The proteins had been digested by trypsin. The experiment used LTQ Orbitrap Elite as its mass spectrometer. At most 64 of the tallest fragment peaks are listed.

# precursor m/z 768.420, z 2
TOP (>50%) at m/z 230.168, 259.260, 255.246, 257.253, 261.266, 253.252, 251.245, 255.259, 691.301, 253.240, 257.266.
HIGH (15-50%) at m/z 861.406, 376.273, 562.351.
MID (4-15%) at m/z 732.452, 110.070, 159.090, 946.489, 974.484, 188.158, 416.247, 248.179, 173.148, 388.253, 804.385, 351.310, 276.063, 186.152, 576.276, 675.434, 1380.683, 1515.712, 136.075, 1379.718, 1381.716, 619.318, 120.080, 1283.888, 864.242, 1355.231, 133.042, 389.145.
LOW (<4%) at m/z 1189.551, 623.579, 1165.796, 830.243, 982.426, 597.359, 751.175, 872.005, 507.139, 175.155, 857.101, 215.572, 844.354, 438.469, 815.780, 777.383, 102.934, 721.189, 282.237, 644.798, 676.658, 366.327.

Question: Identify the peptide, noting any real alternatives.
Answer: [TMT6plex]-WC[Carbamidomethyl]DIGLWK[TMT6plex] (0.99)

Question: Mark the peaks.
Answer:
230.17 → intact tag
691.30 → b3+
861.41 → b5+
376.27 → y1+
562.35 → y2+
732.45 → y4+
159.09 → imm(W)
946.49 → a6+
974.48 → b6+
416.25 → b1+
388.25 → a1+
804.39 → b4+
576.28 → b2+
675.43 → y3+
133.04 → imm(C(cam))

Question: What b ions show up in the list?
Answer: b1, b2, b3, b4, b5 and b6.

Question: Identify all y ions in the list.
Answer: y1, y2, y3 and y4.